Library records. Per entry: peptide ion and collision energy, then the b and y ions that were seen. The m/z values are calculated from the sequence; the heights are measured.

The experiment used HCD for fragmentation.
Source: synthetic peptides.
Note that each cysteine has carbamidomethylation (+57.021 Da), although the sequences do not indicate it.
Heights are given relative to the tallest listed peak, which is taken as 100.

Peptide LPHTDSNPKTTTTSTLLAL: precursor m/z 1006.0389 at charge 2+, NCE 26
203.139 4 [y2],
211.144 3 [b2],
316.223 5 [y3],
348.203 8 [b3],
429.307 3 [y4],
449.251 3 [b4],
530.355 2 [y5],
564.278 9 [b5],
651.310 5 [b6],
697.849 3 [b13++],
741.365 4 [b14++],
765.353 34 [b7],
791.889 26 [b15++],
848.431 79 [b16++],
862.405 4 [b8],
900.971 33 [y17++],
904.973 100 [b17++],
940.492 90 [b18++],
949.497 7 [y18++],
990.500 7 [b9],
1091.548 5 [b10],
1192.596 5 [b11],
1246.725 8 [y12],
1293.643 3 [b12],
1394.691 3 [b13],
1447.800 3 [y14],
1481.723 2 [b14],
1582.771 3 [b15],
1695.855 4 [b16],
1800.934 2 [y17]

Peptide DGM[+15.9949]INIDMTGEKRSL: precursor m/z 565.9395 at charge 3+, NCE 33
132.102 55 [y1],
173.056 19 [b2],
219.134 8 [y2],
252.169 5 [y4++],
316.690 2 [y5++],
320.091 93 [b3],
345.201 14 [y6++],
375.235 13 [y3],
395.725 23 [y7++],
433.175 3 [b4],
461.245 39 [y8++],
503.330 30 [y4],
518.758 62 [y9++],
575.300 47 [y10++],
632.322 100 [y11++],
688.864 59 [y12++],
689.394 74 [y6],
762.381 3 [y13++],
790.442 40 [y7],
921.482 23 [y8],
1036.509 39 [y9],
1149.593 7 [y10],
1263.636 2 [y11]

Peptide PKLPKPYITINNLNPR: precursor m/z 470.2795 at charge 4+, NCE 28
136.589 3 [y2++],
175.119 19 [y1],
226.155 28 [b2],
250.153 3 [y4++],
272.172 60 [y2],
339.239 18 [b3],
386.215 100 [y3],
469.297 7 [b8++],
471.262 41 [y8++],
499.299 21 [y4],
519.821 37 [b9++],
576.363 22 [b10++],
613.342 25 [y5],
633.384 32 [b11++],
690.406 40 [b12++],
727.385 6 [y6],
937.587 6 [b8]

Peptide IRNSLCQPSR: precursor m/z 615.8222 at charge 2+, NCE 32
175.119 67 [y1],
270.192 23 [b2],
359.204 35 [y3],
384.235 9 [b3],
471.267 8 [b4],
487.262 13 [y4],
559.280 13 [y9++],
584.352 22 [b5],
647.293 38 [y5],
744.382 26 [b6],
760.377 24 [y6],
847.409 39 [y7],
872.441 88 [b7],
961.452 100 [y8],
1056.526 34 [b9]

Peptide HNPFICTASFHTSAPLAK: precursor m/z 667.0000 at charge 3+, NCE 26
147.113 7 [y1],
218.150 5 [y2],
252.109 75 [b2],
331.234 1 [y3],
385.176 1 [b6++],
412.735 7 [y8++],
428.287 8 [y4],
435.700 1 [b7++],
486.269 2 [y9++],
496.230 1 [b4],
499.324 2 [y5],
514.735 1 [b9++],
529.785 2 [y10++],
565.304 1 [y11++],
586.356 5 [y6],
609.314 3 [b5],
615.828 2 [y12++],
656.798 5 [b11++],
687.404 9 [y7],
695.843 6 [y13++],
707.322 4 [b12++],
750.838 2 [b13++],
752.385 8 [y14++],
769.345 1 [b6],
786.357 9 [b14++],
824.462 8 [y8],
825.919 4 [y15++],
834.883 1 [b15++],
870.393 1 [b7],
874.445 100 [y16++],
891.425 7 [b16++],
926.944 5 [b17++],
931.467 18 [y17++],
941.430 1 [b8],
971.531 3 [y9],
1028.462 1 [b9],
1058.563 5 [y10],
1129.600 3 [y11],
1175.530 2 [b10],
1230.648 2 [y12],
1390.678 3 [y13],
1503.762 1 [y14]